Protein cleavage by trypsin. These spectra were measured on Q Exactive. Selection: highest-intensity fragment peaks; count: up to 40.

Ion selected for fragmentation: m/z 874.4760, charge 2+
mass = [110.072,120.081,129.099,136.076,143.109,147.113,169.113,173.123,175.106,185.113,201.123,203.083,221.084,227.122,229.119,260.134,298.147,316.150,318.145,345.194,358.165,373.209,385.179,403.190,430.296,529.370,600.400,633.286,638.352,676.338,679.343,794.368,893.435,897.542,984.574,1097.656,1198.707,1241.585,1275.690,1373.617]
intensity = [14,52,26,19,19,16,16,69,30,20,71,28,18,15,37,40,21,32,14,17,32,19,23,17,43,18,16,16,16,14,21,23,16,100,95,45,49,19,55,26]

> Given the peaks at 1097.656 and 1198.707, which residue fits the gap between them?
It works out to 101.051, which fits threonine (T) (residue mass 101.048).

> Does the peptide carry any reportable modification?
No modification to report.

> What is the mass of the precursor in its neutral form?
The expression (m/z − 1.00728) × 2 evaluates to 1746.937 Da.

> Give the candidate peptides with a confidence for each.
SLDSFTLSPEAAVGLLK (0.99)

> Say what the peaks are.
immonium F 120.081, y1 147.113, b2 201.123, internal LD 229.119, b3 316.150, y5 529.370, b6-H2O 633.286, y9 897.542, y10 984.574, y11 1097.656, y12 1198.707

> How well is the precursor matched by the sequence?
m/z calculated: 874.4775. Resulting error: -1.7 ppm.

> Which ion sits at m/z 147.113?
m/z 147.113 represents y1, namely the last residue (K), charge 1+.

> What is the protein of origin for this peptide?
Transportin-3 (TNPO3, A0A8V0XRY4), residues 549 to 565.